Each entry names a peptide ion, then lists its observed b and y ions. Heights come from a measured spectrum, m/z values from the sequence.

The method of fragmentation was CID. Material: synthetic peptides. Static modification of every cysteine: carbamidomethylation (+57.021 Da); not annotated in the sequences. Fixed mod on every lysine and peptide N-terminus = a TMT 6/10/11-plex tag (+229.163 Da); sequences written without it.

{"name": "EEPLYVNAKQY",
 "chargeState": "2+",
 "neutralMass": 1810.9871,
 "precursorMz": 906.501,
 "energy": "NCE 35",
 "masses": [1324.746,815.964,488.255,751.935,852.478,861.456,951.546,359.213,698.392,960.524,1114.609,738.435,667.398,1453.789,1074.567,1145.604,585.308,1227.693,662.877,1502.862],
 "heights": [1.000,0.950,0.770,0.730,0.450,0.350,0.320,0.290,0.250,0.250,0.250,0.220,0.160,0.160,0.120,0.120,0.060,0.050,0.020,0.010],
 "ion": ["y9","b10^2","b2","b9^2","y5","b5","y6","b1","b4","b6","y7","y4","y3","y10","b7","b8","b3","y8","y9^2","b9"]}

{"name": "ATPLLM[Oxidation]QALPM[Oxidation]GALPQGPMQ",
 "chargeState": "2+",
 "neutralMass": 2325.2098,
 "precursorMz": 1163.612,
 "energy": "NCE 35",
 "masses": [1184.691,1142.533,657.302,1669.922,1071.607,770.387,1255.617,432.191,1000.570,1556.838,872.511,1895.033,612.392,725.476,1326.654,1428.779,1454.713,375.170,841.424,898.445,1601.748,1714.833,1924.969,1952.055],
 "heights": [1.000,0.940,0.500,0.350,0.170,0.100,0.080,0.050,0.050,0.050,0.040,0.040,0.030,0.030,0.030,0.030,0.030,0.020,0.020,0.020,0.020,0.010,0.010,0.010],
 "ion": ["b9","y11","y6","b14","b8","y7","y12","y4","b7","b13","b6","b16","b4","b5","y13","b11","y14","y3","y8","y9","y15","y16","y18","b17"]}

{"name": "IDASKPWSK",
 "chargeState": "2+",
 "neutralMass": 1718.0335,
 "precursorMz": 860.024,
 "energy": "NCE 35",
 "masses": [631.387,746.440,973.608,458.281,1261.767,688.901,1376.794,376.276,616.350,1190.730,463.308,1103.698,529.318,672.390,1256.740,343.254,1343.772,552.352,595.869,649.387,487.308,628.874,1070.661],
 "heights": [1.000,0.850,0.460,0.350,0.330,0.190,0.160,0.100,0.100,0.100,0.090,0.090,0.070,0.070,0.070,0.050,0.050,0.040,0.040,0.040,0.030,0.030,0.010],
 "ion": ["y7^2","y4","b5","b2","y7","y8^2","y8","y1","b4","y6","y2","y5","b3","b8^2","b7","b1","b8","y5^2","y6^2","y3","b5^2","b7^2","b6"]}

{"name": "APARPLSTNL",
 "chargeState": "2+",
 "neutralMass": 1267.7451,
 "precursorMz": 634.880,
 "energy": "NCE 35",
 "masses": [968.552,301.207,569.333,625.398,644.361,512.311,469.297,418.271,461.787,547.309,398.260,835.535,922.567,1023.615,246.145,361.729,800.462,871.500],
 "heights": [1.000,0.422,0.193,0.157,0.096,0.060,0.048,0.036,0.036,0.036,0.024,0.024,0.024,0.024,0.012,0.012,0.012,0.012],
 "ion": ["y9","b1","b9^2","b4","y6","b8^2","b3","b6^2","b7^2","y5","b2","b6","b7","b8","y2","b5^2","y7","y8"]}

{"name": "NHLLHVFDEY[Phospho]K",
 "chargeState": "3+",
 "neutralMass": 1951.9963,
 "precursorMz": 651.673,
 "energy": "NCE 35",
 "masses": [422.753,472.287,619.305,376.276,603.335,1010.443,707.440,623.789,863.375,545.822,594.356,844.499,505.725,667.856,1109.512,748.348,789.371,344.213,481.272,555.260,680.331,943.568,736.873,805.402,297.682,354.224,374.678,432.191,1090.636,1246.571],
 "heights": [1.000,0.810,0.810,0.620,0.620,0.500,0.480,0.410,0.400,0.350,0.310,0.180,0.150,0.120,0.110,0.090,0.090,0.080,0.080,0.080,0.070,0.070,0.060,0.060,0.030,0.030,0.030,0.030,0.020,0.010],
 "ion": ["b5^2","b6^2","y2","y1","b8^2","y5","b4","y7^2","y4","b7^2","b3","b5","y5^2","b9^2","y6","y3","b10^2","b1","b2","y6^2","y8^2","b6","y9^2","y10^2","b3^2","b4^2","y3^2","y4^2","b7","y7"]}

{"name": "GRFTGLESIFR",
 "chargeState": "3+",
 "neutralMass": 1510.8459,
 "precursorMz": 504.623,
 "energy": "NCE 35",
 "masses": [595.840,669.374,539.298,522.303,495.782,651.346,175.119,821.452,222.150,322.187,435.271,764.430,374.719,287.192,431.261,1069.568,1077.589,922.499,346.208,1190.673,261.655,295.684,443.293,691.409,382.719,461.753,748.430,990.557],
 "heights": [1.000,0.830,0.560,0.520,0.450,0.380,0.190,0.150,0.130,0.110,0.080,0.070,0.060,0.050,0.050,0.050,0.050,0.040,0.030,0.030,0.020,0.020,0.020,0.020,0.010,0.010,0.010,0.010],
 "ion": ["b9^2","b10^2","b8^2","y4","b7^2","y5","y1","y7","b2^2","y2","y3","y6","b5^2","b1","b6^2","y9","b8","y8","b4^2","b9","y4^2","b3^2","b2","b4","y6^2","y8^2","b5","b7"]}